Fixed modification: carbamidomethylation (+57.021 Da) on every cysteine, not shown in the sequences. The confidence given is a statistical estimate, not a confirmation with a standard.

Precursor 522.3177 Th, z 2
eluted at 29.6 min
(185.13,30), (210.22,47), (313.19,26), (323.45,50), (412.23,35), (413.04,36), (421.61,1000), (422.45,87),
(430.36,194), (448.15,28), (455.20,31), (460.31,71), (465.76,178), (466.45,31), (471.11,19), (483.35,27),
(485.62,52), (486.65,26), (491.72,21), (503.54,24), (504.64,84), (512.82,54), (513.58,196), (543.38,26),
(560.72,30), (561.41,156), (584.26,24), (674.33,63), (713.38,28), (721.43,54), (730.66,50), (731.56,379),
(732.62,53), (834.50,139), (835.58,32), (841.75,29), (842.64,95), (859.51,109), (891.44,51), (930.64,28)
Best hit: LAQGLTHLGK(+6)
Posterior probability: 0.99
Elemental formula: C40[13C]6H80N14O13
Precursor mass error: -2.1 ppm
Matched intensity: 77%
Cleavages seen: 8 of 9
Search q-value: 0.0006
Protein match: 26S proteasome non-ATPase regulatory subunit 2 (Psmd2, Q8VDM4)
Protein's organism: Mus musculus
Neutral mass: 1042.621 Da
Residues whose order the peaks leave open: G4-L5
Peak annotations:
(185.13,30) <b2>, (210.22,47) <y2>, (313.19,26) <b3>, (323.45,50) <none>, (412.23,35) <none>, (413.04,36) <none>, (421.61,1000) <y8-H2O 2+>, (422.45,87) <none>,
(430.36,194) <y8 2+>, (448.15,28) <none>, (455.20,31) <none>, (460.31,71) <y4>, (465.76,178) <y9 2+>, (466.45,31) <none>, (471.11,19) <none>, (483.35,27) <b5>,
(485.62,52) <none>, (486.65,26) <none>, (491.72,21) <none>, (503.54,24) <none>, (504.64,84) <none>, (512.82,54) <none>, (513.58,196) <p-H2O 2+>, (543.38,26) <y5-H2O>,
(560.72,30) <none>, (561.41,156) <y5>, (584.26,24) <b6>, (674.33,63) <none>, (713.38,28) <y7-H2O>, (721.43,54) <b7>, (730.66,50) <none>, (731.56,379) <y7>,
(732.62,53) <y7 isotope>, (834.50,139) <b8>, (835.58,32) <b8 isotope>, (841.75,29) <none>, (842.64,95) <none>, (859.51,109) <y8>, (891.44,51) <b9>, (930.64,28) <y9>

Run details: The sample comes from Mus musculus. Experimental condition: strain: TtT/GF; material: cultured cells; silac mix: vehicle (light) and TGFβ (heavy); fraction: fraction 22. The digestion used trypsin. Spectra were acquired on LTQ Orbitrap. Expect fragment mass errors of up to 0.5 m/z.